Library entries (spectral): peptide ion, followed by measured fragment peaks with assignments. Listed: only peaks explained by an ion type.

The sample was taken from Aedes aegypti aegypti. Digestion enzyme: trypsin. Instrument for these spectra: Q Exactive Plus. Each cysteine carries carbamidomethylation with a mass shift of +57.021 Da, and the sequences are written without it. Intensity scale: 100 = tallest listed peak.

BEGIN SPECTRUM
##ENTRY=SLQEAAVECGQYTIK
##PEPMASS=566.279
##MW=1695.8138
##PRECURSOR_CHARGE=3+
#1 101.071: 49 <imm. Q>
#2 102.055: 63 <imm. E>
#3 129.102: 83 <y1-H2O>
#4 130.086: 38 <y1-NH3>
#5 133.043: 40 <imm. C(cam)>
#6 136.076: 100 <imm. Y>
#7 147.113: 72 <y1>
#8 173.128: 84 <a2>
#9 201.123: 47 <b2>
#10 260.196: 18 <y2>
#11 329.145: 18 <internal QEA>
#12 346.119: 16 <internal CGQ>
#13 361.244: 19 <y3>
#14 435.213: 16 <y7++>
#15 511.250: 18 <b5-H2O>
#16 524.303: 28 <y4>
#17 529.259: 20 <b5>
#18 582.290: 22 <b6-H2O>
#19 600.295: 37 <b6>
#20 709.388: 61 <y6>
#21 869.420: 69 <y7>
#22 998.459: 34 <y8>
END SPECTRUM
Posterior probability: 99%

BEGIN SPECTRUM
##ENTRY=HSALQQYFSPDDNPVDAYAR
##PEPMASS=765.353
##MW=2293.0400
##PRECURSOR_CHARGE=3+
#1 101.071: 13 <imm. Q>
#2 110.072: 23 <imm. H>
#3 120.081: 69 <imm. F>
#4 136.076: 90 <imm. Y>
#5 175.119: 13 <y1>
#6 185.092: 8 <internal SP>
#7 213.086: 14 <internal PD>
#8 225.098: 13 <b2>
#9 235.105: 9 <internal FS>
#10 246.156: 8 <y2>
#11 269.142: 16 <b5++>
#12 296.135: 8 <b3>
#13 312.156: 6 <internal PVD>
#14 328.113: 19 <internal PDD>
#15 333.171: 17 <b6++>
#16 392.193: 5 <y3-NH3>
#17 396.205: 22 <y7++>
#18 409.219: 36 <b4>
#19 414.703: 12 <b7++>
#20 415.146: 7 <internal SPDD>
#21 442.156: 20 <internal PDDN>
#22 480.256: 47 <y4>
#23 537.277: 34 <b5>
#24 595.283: 42 <y5>
#25 608.270: 6 <y11-NH3++>
#26 616.780: 29 <y11++>
#27 647.325: 6 <b6-H2O>
#28 648.315: 6 <b6-NH3>
#29 660.298: 5 <y12++>
#30 665.335: 74 <b6>
#31 694.350: 21 <y6>
#32 791.403: 100 <y7>
#33 800.406: 9 <a7>
#34 810.382: 6 <b7-H2O>
#35 811.378: 7 <b7-NH3>
#36 828.399: 53 <b7>
#37 905.446: 26 <y8>
#38 947.471: 6 <a8>
#39 975.467: 24 <b8>
#40 1020.472: 18 <y9>
#41 1044.488: 16 <b9-H2O>
#42 1062.497: 22 <b9>
#43 1135.499: 14 <y10>
#44 1215.528: 10 <y11-NH3>
#45 1232.553: 58 <y11>
#46 1302.558: 5 <y12-NH3>
#47 1319.585: 27 <y12>
#48 1466.653: 9 <y13>
#49 1503.641: 6 <b13>
END SPECTRUM
Posterior probability: 99%

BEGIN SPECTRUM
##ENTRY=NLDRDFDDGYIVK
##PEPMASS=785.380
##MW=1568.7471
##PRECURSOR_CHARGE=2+
#1 120.081: 11 <imm. F>
#2 129.102: 72 <y1-H2O>
#3 130.086: 42 <y1-NH3>
#4 136.076: 100 <imm. Y>
#5 147.113: 86 <y1>
#6 200.139: 18 <a2>
#7 228.134: 11 <b2>
#8 228.170: 9 <y2-H2O>
#9 246.181: 63 <y2>
#10 334.177: 7 <internal GYI>
#11 359.264: 17 <y3>
#12 524.719: 10 <b9++>
#13 579.351: 14 <y5>
#14 606.253: 7 <b10++>
#15 694.376: 10 <y6>
#16 776.866: 8 <prec-NH3++>
#17 858.377: 11 <b7-H2O>
#18 876.384: 28 <b7>
#19 991.403: 40 <b8>
#20 1048.429: 55 <b9>
#21 1183.499: 18 <a10>
#22 1194.466: 3 <b10-NH3>
#23 1195.478: 3 <b10-NH3 13C>
#24 1211.496: 96 <b10>
#25 1296.582: 27 <a11>
#26 1324.577: 43 <b11>
#27 1395.657: 8 <a12>
#28 1396.653: 11 <a12 13C>
#29 1423.656: 16 <b12>
END SPECTRUM
Posterior probability: 99%

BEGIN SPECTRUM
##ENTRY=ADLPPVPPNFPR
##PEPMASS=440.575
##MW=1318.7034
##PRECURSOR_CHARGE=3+
#1 120.081: 15 <imm. F>
#2 159.076: 5 <a2>
#3 167.118: 5 <internal PP-CO>
#4 169.133: 12 <internal PV-CO>
#5 175.119: 8 <y1>
#6 183.149: 5 <internal LP-CO>
#7 187.071: 9 <b2>
#8 195.113: 12 <internal PP>
#9 197.128: 6 <internal PV>
#10 211.143: 5 <internal LP>
#11 212.103: 9 <internal PN>
#12 255.145: 10 <y2-NH3>
#13 272.172: 12 <y2>
#14 294.181: 33 <internal PPV>
#15 300.155: 8 <b3>
#16 307.158: 3 <y5-NH3++>
#17 309.154: 4 <internal PPN>
#18 315.671: 23 <y5++>
#19 355.684: 3 <y6-NH3++>
#20 359.171: 5 <internal PNF>
#21 364.197: 74 <y6++>
#22 369.212: 4 <a4>
#23 391.234: 4 <internal PPVP>
#24 397.207: 18 <b4>
#25 402.213: 3 <y3-NH3>
#26 407.266: 3 <internal LPPV>
#27 419.240: 10 <y3>
#28 456.225: 3 <internal PPNF>
#29 466.264: 5 <a5>
#30 494.260: 17 <b5>
#31 510.784: 12 <y9++>
#32 516.257: 4 <y4-NH3>
#33 533.282: 18 <y4>
#34 565.331: 7 <a6>
#35 593.329: 6 <b6>
#36 613.309: 5 <y5-NH3>
#37 630.334: 100 <y5>
#38 710.360: 5 <y6-NH3>
#39 727.387: 66 <y6>
#40 826.452: 4 <y7>
#41 923.507: 13 <y8>
END SPECTRUM
Posterior probability: 99%